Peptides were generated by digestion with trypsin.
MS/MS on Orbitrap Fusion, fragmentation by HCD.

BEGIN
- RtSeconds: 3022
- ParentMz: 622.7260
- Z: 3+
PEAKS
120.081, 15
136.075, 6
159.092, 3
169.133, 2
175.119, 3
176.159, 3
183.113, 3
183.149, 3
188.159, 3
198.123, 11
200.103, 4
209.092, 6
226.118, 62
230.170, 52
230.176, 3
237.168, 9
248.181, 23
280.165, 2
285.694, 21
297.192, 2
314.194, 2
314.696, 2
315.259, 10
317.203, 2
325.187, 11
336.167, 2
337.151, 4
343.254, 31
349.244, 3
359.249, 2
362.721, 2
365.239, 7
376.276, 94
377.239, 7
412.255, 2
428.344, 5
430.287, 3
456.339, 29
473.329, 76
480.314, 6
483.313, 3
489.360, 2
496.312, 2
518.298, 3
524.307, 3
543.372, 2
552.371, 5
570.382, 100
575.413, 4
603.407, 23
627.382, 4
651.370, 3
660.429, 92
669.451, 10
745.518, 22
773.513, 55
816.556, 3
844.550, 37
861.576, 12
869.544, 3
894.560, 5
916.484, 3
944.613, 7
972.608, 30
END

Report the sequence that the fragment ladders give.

Precursor neutral mass is 1865.156 Da (m/z 622.7260, charge state 3+).

The y ions, taken from the C-terminus, build up from water plus a proton (19.018):
y1 376.276: +357.258 = K(+229.16)
y2 473.329: +97.053 = P
y3 570.382: +97.053 = P
y4 669.451: +99.069 = V
y6 894.560: +225.109 = possibly P + Q (order not shown)
Delta (MH+ - last y): 971.60 = unidentified residues

b ions in order from the N-terminus, measured from a proton (1.007):
b1 343.254: +342.247 = L/I with the terminal +229.16
b2 456.339: +113.085 = L/I
b3 603.407: +147.068 = F
b4 660.429: +57.022 = G
b5 773.513: +113.084 = L/I
b6 844.550: +71.037 = A
b7 972.608: +128.058 = Q

Result: [+229.1629]-LLFGLAQ[225.109 Da]VPPK[+229.1629], incomplete where a mass is shown. L = Leu or Ile.

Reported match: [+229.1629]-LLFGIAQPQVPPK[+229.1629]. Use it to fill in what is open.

- PQ: calculated 225.111, observed 225.109
The whole peptide comes to 1865.154 Da, against 1865.156 measured.

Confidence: 99%
Peak identities: immonium F (120.081), internal-QP-CO (198.123), internal-AQ (200.103), internal-QP (226.118), cleaved tag (230.170), y2^2 (237.168), y3^2 (285.694), a1 (315.259), internal-PQV (325.187), b1 (343.254), y1-NH3 (359.249), y1 (376.276), a2 (428.344), b2 (456.339), y2 (473.329), y3-H2O (552.371), y3 (570.382), a3 (575.413), b3 (603.407), b4 (660.429), y4 (669.451), a5 (745.518), b5 (773.513), a6 (816.556), b6 (844.550), y6 (894.560), a7 (944.613), b7 (972.608)